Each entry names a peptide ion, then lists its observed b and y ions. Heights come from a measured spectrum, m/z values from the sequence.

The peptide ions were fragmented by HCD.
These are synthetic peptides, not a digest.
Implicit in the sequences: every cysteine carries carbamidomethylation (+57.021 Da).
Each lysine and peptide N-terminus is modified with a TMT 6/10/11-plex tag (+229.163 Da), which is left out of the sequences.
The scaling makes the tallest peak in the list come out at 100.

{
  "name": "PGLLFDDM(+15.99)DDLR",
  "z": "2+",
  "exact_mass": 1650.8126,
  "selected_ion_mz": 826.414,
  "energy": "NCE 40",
  "mass": [175.119, 288.203, 384.244, 403.230, 497.328, 518.257, 610.413, 665.292, 757.481, 872.508, 987.535],
  "rel": [22, 100, 13, 15, 21, 3, 16, 1, 4, 8, 6],
  "ann": ["y1", "y2", "b2", "y3", "b3", "y4", "b4", "y5", "b5", "b6", "b7"]
}

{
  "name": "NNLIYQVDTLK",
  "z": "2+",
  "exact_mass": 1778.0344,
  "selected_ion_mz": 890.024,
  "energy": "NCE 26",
  "mass": [344.213, 376.276, 458.256, 571.340, 590.407, 684.424, 705.434, 804.503, 847.488, 932.561, 975.546, 1074.615, 1095.625, 1189.641, 1208.709],
  "rel": [17, 67, 33, 67, 100, 83, 33, 33, 33, 33, 33, 17, 67, 50, 33],
  "ann": ["b1", "y1", "b2", "b3", "y3", "b4", "y4", "y5", "b5", "y6", "b6", "b7", "y7", "b8", "y8"]
}

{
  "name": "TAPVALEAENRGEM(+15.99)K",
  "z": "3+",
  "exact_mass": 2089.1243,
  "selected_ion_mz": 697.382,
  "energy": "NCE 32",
  "mass": [331.218, 402.255, 490.263, 590.303, 669.413, 709.375, 782.497, 784.418, 844.946, 880.464, 911.540, 1111.620],
  "rel": [50, 100, 75, 75, 50, 25, 25, 50, 75, 25, 75, 50],
  "ann": ["b1", "b2", "y6²⁺", "y8²⁺", "b5", "y4", "b6", "b13²⁺", "y13²⁺", "y14²⁺", "b7", "b9"]
}

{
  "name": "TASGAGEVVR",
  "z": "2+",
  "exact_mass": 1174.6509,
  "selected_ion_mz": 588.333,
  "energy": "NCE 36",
  "mass": [175.119, 331.218, 373.256, 402.255, 489.287, 502.298, 546.308, 617.346, 630.357, 674.367, 687.378, 774.410, 803.410, 845.448, 902.478, 1001.547],
  "rel": [60, 16, 18, 9, 5, 5, 8, 20, 4, 27, 12, 18, 100, 41, 50, 28],
  "ann": ["y1", "b1", "y3", "b2", "b3", "y4", "b4", "b5", "y6", "b6", "y7", "y8", "b7", "y9", "b8", "b9"]
}

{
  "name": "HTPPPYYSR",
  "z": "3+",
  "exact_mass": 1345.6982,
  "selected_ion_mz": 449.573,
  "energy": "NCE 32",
  "mass": [175.119, 184.118, 234.642, 262.151, 283.168, 331.695, 343.169, 367.229, 391.695, 425.214, 440.222, 468.277, 588.278, 685.330, 782.383, 879.436],
  "rel": [12, 3, 5, 2, 4, 2, 6, 21, 19, 6, 5, 27, 17, 100, 48, 8],
  "ann": ["y1", "b1²⁺", "b2²⁺", "y2", "b3²⁺", "b4²⁺", "y5²⁺", "b1", "y6²⁺", "y3", "y7²⁺", "b2", "y4", "y5", "y6", "y7"]
}

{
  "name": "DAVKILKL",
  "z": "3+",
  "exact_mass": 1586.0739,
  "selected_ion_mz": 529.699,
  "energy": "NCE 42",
  "mass": [345.197, 416.234, 436.784, 489.360, 493.326, 515.303, 536.897, 549.868, 586.431, 602.444, 621.949, 872.561, 985.645, 1098.729],
  "rel": [100, 69, 70, 66, 62, 59, 28, 54, 18, 77, 78, 14, 7, 5],
  "ann": ["b1", "b2", "b4²⁺", "y2", "b5²⁺", "b3", "y5²⁺", "b6²⁺", "y6²⁺", "y3", "y7²⁺", "b4", "b5", "b6"]
}

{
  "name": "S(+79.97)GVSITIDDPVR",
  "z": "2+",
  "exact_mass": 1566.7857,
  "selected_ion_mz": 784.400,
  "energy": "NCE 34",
  "mass": [175.119, 371.240, 397.169, 454.190, 486.267, 553.258, 714.378, 753.375, 815.426, 1015.542, 1082.533, 1171.632, 1197.560],
  "rel": [20, 100, 6, 1, 15, 4, 1, 1, 2, 3, 2, 3, 4],
  "ann": ["y1", "y3", "b1", "b2", "y4", "b3", "y6", "b5", "y7", "y9", "b8", "y11", "b9"]
}

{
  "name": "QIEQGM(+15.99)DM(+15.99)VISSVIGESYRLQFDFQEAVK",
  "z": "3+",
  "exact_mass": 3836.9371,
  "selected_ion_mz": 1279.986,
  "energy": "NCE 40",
  "mass": [120.081, 358.229, 376.276, 471.313, 475.344, 546.381, 600.355, 675.424, 728.414, 785.435, 803.482, 886.980, 930.496, 950.551, 1023.528, 1047.498, 1065.578, 1080.070, 1129.605, 1173.121, 1212.646, 1216.637, 1273.179, 1453.789],
  "rel": [5, 100, 71, 41, 22, 26, 56, 11, 29, 17, 6, 4, 10, 34, 4, 6, 10, 5, 8, 6, 10, 7, 4, 5],
  "ann": ["Imm-F", "b1", "y1", "b2", "y2", "y3", "b3", "y4", "b4", "b5", "y5", "y12²⁺", "y13²⁺", "y6", "y15²⁺", "b7", "y7", "y16²⁺", "y17²⁺", "y18²⁺", "y8", "y19²⁺", "y20²⁺", "y10"]
}

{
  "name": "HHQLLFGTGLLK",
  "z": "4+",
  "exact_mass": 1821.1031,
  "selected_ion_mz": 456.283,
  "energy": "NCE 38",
  "mass": [245.184, 252.648, 316.677, 367.229, 373.219, 376.276, 429.761, 489.360, 503.295, 504.288, 531.806, 602.444, 610.841, 632.347, 659.465, 745.431, 858.515],
  "rel": [3, 5, 92, 13, 92, 100, 34, 55, 6, 20, 5, 2, 2, 10, 2, 8, 5],
  "ann": ["y2²⁺", "b2²⁺", "b3²⁺", "b1", "b4²⁺", "y1", "b5²⁺", "y2", "b6²⁺", "b2", "b7²⁺", "y3", "b9²⁺", "b3", "y4", "b4", "b5"]
}

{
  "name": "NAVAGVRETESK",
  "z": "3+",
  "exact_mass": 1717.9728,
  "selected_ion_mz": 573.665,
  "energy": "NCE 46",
  "mass": [344.213, 376.276, 415.250, 449.277, 463.308, 514.319, 585.356, 592.350, 603.338, 628.843, 642.377, 652.872, 672.359, 693.398, 741.446, 822.441],
  "rel": [56, 42, 100, 10, 56, 86, 54, 31, 10, 7, 96, 4, 3, 31, 23, 22],
  "ann": ["b1", "y1", "b2", "b7²⁺", "y2", "b3", "b4", "y3", "y9²⁺", "b10²⁺", "b5", "y10²⁺", "b11²⁺", "y4", "b6", "y5"]
}

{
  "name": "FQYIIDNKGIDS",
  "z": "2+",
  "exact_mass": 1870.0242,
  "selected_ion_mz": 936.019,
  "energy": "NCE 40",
  "mass": [377.239, 505.297, 668.361, 740.932, 748.440, 769.443, 781.445, 825.985, 862.483, 883.498, 894.529, 977.510, 1009.556, 1090.594, 1123.599, 1203.678, 1366.742, 1494.800],
  "rel": [73, 100, 78, 6, 12, 10, 48, 2, 27, 7, 16, 11, 27, 8, 6, 4, 3, 2],
  "ann": ["b1", "b2", "b3", "b8²⁺", "y5", "b9²⁺", "b4", "b10²⁺", "y6", "b11²⁺", "b5", "y7", "b6", "y8", "b7", "y9", "y10", "y11"]
}